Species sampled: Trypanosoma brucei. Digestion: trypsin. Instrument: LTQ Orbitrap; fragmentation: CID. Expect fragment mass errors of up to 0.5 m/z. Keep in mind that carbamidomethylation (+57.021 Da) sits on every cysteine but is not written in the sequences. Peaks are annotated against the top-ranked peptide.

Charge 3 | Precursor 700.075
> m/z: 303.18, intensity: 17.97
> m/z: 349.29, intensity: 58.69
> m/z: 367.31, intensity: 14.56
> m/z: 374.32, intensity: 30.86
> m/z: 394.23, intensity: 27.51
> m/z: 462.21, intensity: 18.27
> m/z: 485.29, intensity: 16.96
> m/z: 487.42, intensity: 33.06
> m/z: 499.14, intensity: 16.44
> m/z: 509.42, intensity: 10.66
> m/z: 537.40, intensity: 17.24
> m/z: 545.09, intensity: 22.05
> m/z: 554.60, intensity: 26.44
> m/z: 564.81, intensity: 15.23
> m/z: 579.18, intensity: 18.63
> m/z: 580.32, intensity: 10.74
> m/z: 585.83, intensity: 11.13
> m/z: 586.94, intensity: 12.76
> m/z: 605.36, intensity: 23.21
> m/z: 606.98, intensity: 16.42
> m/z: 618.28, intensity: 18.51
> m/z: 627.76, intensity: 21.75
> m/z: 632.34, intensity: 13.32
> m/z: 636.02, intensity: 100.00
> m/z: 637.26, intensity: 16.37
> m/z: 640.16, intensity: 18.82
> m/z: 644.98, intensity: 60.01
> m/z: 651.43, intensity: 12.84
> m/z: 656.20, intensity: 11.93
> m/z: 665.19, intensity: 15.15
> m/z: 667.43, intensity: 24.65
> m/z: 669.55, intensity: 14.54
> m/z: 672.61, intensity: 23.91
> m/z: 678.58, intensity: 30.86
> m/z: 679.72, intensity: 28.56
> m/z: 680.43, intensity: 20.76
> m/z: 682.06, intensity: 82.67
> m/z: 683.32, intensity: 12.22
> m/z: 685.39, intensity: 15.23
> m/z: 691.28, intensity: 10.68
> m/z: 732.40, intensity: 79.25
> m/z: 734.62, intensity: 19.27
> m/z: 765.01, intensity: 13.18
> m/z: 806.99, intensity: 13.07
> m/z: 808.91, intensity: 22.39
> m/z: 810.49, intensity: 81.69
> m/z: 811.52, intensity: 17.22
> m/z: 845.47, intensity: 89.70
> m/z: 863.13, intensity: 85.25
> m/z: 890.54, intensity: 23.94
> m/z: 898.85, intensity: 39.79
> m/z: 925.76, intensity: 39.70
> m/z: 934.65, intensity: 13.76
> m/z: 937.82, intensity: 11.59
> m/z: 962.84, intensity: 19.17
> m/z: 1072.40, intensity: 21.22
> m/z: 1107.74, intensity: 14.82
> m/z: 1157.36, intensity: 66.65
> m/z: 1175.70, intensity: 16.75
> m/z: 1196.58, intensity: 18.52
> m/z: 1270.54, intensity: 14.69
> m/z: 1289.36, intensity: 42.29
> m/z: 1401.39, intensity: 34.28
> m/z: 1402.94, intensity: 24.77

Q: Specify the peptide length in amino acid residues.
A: Peptide length = 22 residues.

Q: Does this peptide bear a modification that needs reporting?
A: No, none to report.

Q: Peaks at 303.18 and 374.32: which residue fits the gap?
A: The observed gap, 71.14, agrees with the residue mass of alanine (A), 71.04.

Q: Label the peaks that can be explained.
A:
- 303.18: y3
- 349.29: y7^2
- 374.32: y4
- 487.42: y5
- 545.09: b12^2
- 636.02: b14-H2O^2
- 644.98: b14^2
- 672.61: y13^2
- 680.43: y7-NH3
- 765.01: y15^2
- 810.49: y8
- 811.52: y8 M+1
- 863.13: b18^2
- 898.85: b19^2
- 962.84: b21^2
- 1175.70: b13

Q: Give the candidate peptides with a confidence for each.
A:
1. VAVTGAAGQIGYSLLPLIAAGR [secure]

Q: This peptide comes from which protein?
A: Malate dehydrogenase (Tb11.01.3040, Q383F3), residues 8 to 29.

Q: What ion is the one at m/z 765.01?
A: Ion: y15^2. m/z: 765.01. Corresponds to the last 15 residues (GQIGYSLLPLIAAGR), charge 2+.

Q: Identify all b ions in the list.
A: b12, b13, b14, b18, b19 and b21.

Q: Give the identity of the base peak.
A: The peak at m/z 636.02 is b14-H2O^2: the first 14 residues (VAVTGAAGQIGYSL), charge 2+ after loss of water.